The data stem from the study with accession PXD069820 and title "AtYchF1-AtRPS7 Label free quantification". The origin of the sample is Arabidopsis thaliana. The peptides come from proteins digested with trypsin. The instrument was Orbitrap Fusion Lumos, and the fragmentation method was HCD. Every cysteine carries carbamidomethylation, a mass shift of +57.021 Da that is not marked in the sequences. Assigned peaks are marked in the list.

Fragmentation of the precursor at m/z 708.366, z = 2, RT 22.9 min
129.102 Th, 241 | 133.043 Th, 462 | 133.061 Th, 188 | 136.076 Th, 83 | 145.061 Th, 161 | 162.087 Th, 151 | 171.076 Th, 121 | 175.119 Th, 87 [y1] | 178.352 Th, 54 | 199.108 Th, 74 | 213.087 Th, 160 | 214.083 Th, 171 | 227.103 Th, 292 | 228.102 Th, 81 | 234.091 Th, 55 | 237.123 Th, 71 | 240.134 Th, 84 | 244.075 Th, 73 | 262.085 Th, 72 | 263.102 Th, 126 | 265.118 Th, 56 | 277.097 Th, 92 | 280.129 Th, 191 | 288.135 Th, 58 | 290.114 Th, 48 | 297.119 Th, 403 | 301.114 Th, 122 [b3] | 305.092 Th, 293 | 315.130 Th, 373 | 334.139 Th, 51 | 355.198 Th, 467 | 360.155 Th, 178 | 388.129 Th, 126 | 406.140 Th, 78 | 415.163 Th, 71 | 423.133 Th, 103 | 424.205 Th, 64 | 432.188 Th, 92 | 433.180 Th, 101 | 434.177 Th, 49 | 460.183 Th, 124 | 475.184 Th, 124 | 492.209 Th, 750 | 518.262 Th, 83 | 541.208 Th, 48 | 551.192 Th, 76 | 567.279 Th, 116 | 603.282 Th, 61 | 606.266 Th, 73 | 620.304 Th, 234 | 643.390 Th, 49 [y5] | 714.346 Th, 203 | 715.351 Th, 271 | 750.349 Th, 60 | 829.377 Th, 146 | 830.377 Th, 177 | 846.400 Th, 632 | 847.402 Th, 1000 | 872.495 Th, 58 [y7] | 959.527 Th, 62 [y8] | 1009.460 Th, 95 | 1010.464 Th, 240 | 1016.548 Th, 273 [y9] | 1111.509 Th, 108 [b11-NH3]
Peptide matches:
- ADNVGSTQLQNIR [85%]
Mods: none
Chemical formula: C57H98N20O22
Share of listed intensity explained: 7%
Cleavages seen: 6 of 12
Specificity: one end was not made by the enzyme